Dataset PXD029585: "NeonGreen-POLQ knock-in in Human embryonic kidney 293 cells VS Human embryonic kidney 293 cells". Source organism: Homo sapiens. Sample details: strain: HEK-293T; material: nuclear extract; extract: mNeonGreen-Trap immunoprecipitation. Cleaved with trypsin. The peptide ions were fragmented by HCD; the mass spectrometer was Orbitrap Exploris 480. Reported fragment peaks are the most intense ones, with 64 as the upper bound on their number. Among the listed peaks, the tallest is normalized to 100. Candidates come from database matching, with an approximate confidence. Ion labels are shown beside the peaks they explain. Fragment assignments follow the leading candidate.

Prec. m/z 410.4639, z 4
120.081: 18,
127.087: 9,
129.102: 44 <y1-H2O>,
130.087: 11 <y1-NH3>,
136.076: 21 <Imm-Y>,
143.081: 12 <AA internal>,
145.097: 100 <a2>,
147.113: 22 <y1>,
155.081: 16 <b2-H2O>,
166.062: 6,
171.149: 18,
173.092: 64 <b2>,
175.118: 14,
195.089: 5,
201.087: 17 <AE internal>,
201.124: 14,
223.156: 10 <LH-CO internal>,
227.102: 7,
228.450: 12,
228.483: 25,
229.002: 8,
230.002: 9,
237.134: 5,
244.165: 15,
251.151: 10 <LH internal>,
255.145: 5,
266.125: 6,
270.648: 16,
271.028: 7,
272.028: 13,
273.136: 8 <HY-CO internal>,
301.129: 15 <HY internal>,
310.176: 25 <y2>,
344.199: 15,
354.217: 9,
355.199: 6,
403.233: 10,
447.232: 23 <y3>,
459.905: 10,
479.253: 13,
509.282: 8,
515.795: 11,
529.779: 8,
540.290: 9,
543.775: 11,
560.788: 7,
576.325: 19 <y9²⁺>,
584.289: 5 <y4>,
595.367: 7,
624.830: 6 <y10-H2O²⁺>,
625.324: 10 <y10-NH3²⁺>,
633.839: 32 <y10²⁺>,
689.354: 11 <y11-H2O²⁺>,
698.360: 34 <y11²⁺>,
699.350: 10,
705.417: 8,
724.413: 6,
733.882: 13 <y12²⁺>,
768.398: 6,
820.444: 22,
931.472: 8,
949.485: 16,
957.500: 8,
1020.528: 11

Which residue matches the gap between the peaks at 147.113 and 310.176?
For a gap of 163.063, the match is tyrosine (Y), with residue mass 163.063.

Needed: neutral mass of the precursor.
It is 1637.826 Da, since (m/z − 1.00728) × 4 gives that value.

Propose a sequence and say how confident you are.
TAAEDAIRNLHHYK (near certain, 99%)

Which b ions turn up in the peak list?
b2.

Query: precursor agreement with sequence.
The error is -0.6 ppm, given a calculated m/z of 410.4641.

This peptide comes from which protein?
RNA-binding protein 4B (RBM4B, Q9BQ04), residues 46 to 59 (shared; other genes: 1).

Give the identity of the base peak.
mz=145.097; ion=a2; description=the first 2 residues (TA), charge 1+, minus CO